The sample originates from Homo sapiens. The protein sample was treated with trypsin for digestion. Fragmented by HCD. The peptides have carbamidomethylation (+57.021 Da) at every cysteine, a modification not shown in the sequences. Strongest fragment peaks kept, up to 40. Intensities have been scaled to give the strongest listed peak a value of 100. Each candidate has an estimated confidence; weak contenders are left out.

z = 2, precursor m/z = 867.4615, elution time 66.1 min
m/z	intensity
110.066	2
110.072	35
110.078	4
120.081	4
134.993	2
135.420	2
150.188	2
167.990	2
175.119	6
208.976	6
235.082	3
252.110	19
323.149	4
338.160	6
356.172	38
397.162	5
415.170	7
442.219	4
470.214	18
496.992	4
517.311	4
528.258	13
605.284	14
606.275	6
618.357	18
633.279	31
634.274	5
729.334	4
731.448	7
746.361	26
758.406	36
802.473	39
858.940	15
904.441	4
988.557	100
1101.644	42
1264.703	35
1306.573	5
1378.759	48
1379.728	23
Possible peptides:
1. FAHNYIWALTQTLR, 0.99
PTMs: none
Elemental formula: C82H120N22O20
Mass error: +2.0 ppm
Intensity explained: 88%
Protein: Neurogenin-3 (NEUROG3, Q9Y4Z2)
Species: Homo sapiens
Residues the ladder does not order: F1-A2, Q11-L13
Interpreted peaks: imm(H) at 110.072 | imm(F) at 120.081 | y1 at 175.119 | int HN at 252.110 | int AHN at 323.149 | b3-H2O at 338.160 | b3 at 356.172 | int HNY at 415.170 | a4 at 442.219 | b4 at 470.214 | y4 at 517.311 | int HNYI at 528.258 | a5 at 605.284 | y5 at 618.357 | b5 at 633.279 | b6-NH3 at 729.334 | y6 at 731.448 | b6 at 746.361 | y12(2+) at 758.406 | y7 at 802.473 | prec-NH3(2+) at 858.940 | y8 at 988.557 | y9 at 1101.644 | y10 at 1264.703 | y11 at 1378.759